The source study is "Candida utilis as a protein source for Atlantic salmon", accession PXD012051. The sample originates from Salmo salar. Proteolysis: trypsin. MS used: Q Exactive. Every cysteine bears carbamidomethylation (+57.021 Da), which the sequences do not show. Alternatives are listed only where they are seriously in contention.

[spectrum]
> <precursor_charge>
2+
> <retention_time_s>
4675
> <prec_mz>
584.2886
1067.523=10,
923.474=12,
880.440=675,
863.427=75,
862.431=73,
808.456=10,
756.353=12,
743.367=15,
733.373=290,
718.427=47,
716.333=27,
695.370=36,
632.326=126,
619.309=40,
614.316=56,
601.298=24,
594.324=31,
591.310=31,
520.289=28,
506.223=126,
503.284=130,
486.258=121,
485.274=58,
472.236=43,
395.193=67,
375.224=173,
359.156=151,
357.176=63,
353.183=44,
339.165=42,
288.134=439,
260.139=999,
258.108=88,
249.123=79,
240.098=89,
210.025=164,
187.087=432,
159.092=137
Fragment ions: {"159.092": "Imm-W", "240.098": "int. EQ-18", "249.123": "int. FT", "258.108": "int. EQ", "260.139": "a2", "288.134": "b2", "357.176": "int. QLD", "359.156": "int. TEQ", "375.224": "y3", "485.274": "y4-18", "486.258": "y4-17", "503.284": "y4", "506.223": "int. FTEQ", "614.316": "y5-18", "632.326": "y5", "733.373": "y6", "862.431": "y7-18", "863.427": "y7-18 iso1", "880.440": "y7"}
Best match: TWFTEQLDK
Probability correct: 0.99
Calculated mass: 1166.5608 Da